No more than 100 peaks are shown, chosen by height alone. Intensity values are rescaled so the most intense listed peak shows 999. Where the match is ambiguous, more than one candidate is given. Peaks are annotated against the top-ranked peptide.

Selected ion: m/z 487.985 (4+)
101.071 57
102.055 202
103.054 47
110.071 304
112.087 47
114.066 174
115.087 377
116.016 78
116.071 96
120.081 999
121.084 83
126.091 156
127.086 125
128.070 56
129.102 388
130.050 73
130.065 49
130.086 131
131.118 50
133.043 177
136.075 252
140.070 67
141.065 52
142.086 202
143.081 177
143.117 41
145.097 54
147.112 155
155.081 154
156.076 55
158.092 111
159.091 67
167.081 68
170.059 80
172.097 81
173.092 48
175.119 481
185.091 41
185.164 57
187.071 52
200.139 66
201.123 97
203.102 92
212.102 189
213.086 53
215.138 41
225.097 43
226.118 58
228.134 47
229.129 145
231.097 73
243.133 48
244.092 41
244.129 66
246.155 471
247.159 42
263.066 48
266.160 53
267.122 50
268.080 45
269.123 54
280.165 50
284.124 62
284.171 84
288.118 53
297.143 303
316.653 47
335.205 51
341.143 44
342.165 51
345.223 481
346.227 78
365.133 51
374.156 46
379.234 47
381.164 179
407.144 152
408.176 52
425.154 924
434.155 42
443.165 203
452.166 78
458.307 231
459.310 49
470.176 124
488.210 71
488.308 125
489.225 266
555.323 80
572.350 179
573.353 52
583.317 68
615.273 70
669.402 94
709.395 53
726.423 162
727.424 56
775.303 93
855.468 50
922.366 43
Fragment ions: 175.119 (y1); 246.155 (y2); 345.223 (y3); 458.307 (y4); 572.350 (y5); 669.402 (y6); 335.205 (y6^2+); 726.423 (y7); 855.468 (y8); 143.081 (b2); 615.273 (b6); 775.303 (b7); 922.366 (b8); 158.092 (y1-17); 229.129 (y2-17); 555.323 (y5-17); 709.395 (y7-17); 185.091 (b4-17^2+); 115.087 (a2); 269.123 (internal-GPN); 284.124 (internal-EGP); 288.118 (internal-TEG); 102.055 (immonium E); 112.087 (immonium R-17); 120.081 (immonium F); 133.043 (immonium C(cam)); 121.084 (immonium F M+1); 247.159 (y2 M+1); 346.227 (y3 M+1); 459.310 (y4 M+1); 573.353 (y5 M+1); 727.424 (y7 M+1)
Possible peptides: {"AADKDNC[Carbamidomethyl]FATEGPNLVAR": 0.99}
Calculated monoisotopic mass: 1947.9109 Da
Matched intensity: 42%
Backbone bonds with an ion: 12 of 17
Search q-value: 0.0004
Source protein: Albumin (Alb, P02770)
Position in protein: 585-602
Taxon: Rattus norvegicus
Neutral mass: 1947.911 Da

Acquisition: Biological source: Rattus norvegicus. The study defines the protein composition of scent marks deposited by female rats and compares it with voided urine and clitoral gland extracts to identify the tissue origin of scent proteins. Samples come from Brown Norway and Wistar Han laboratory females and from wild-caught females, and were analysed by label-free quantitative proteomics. Experimental condition: method: nanoLC-MS/MS, data-dependent acquisition, label-free. Peptides were generated by digestion with trypsin.